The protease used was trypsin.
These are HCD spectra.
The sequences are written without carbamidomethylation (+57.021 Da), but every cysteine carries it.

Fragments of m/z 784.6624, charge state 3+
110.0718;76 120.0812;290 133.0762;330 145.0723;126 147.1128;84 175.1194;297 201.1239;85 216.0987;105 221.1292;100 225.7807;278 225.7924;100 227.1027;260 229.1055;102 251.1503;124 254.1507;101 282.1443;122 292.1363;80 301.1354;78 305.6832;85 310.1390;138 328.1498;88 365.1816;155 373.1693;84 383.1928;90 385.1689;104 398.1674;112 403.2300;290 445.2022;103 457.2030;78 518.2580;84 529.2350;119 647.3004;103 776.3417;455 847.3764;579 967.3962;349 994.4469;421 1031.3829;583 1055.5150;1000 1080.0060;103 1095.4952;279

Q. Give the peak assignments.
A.
  110.0718 imm H
  120.0812 imm F
  175.1194 y1+
  227.1027 int. PE
  251.1503 b2+
  292.1363 b5++
  310.1390 int. PET-H2O
  328.1498 int. PET
  403.2300 y3+
  518.2580 y4+
  647.3004 y5+
  776.3417 y6+
  847.3764 y7+
  967.3962 b9-CH4SO+
  994.4469 y8+
  1031.3829 b9+
  1095.4952 y9+

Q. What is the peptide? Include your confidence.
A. HLANM[Oxidation]M[Oxidation]GEDPETFAEEDIDR
Chance of being right: 0.99

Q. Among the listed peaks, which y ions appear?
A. y1, y3, y4, y5, y6, y7, y8 and y9.